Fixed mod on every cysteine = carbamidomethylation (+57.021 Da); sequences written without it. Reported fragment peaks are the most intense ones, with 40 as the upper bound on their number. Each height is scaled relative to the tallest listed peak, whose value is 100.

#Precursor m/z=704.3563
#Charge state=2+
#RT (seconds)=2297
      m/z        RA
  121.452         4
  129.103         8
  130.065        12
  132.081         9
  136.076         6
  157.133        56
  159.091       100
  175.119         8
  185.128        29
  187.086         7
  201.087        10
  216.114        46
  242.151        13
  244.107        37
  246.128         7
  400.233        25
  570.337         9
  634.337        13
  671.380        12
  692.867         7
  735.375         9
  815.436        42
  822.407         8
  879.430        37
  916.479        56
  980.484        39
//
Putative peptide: ALGWTGSTGAALM[+15.9949]R
Confidence: 99%
Mods: oxidation on M13
Molecular formula: C60H98N18O19S
Monoisotopic mass: 1406.6976 Da
Explained intensity: 84%
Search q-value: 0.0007
Source protein: Cytoplasmic 60S subunit biogenesis factor ZNF622 (ZNF622, Q969S3)
Taxon: Homo sapiens
Observed mass: 1406.698 Da
Order not fixed by the main ion series: A1-L2, G9-M13
Peak annotations:
| m/z | ion |
|---|---|
| 157.133 | a2 |
| 159.091 | immonium W |
| 175.119 | y1 |
| 185.128 | b2 |
| 216.114 | int GW-CO |
| 242.151 | b3 |
| 244.107 | int GW |
| 570.337 | y6-CH4SO |
| 634.337 | y6 |
| 671.380 | y7-CH4SO |
| 735.375 | y7 |
| 815.436 | y9-CH4SO |
| 822.407 | y8 |
| 879.430 | y9 |
| 916.479 | y10-CH4SO |
| 980.484 | y10 |

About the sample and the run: The sample originates from Homo sapiens. Recorded for this sample: extract: immunoprecipitation of PFN1; genotype: wild-type PFN1. The sample was digested using trypsin. Instrument = Q Exactive; fragmentation = HCD.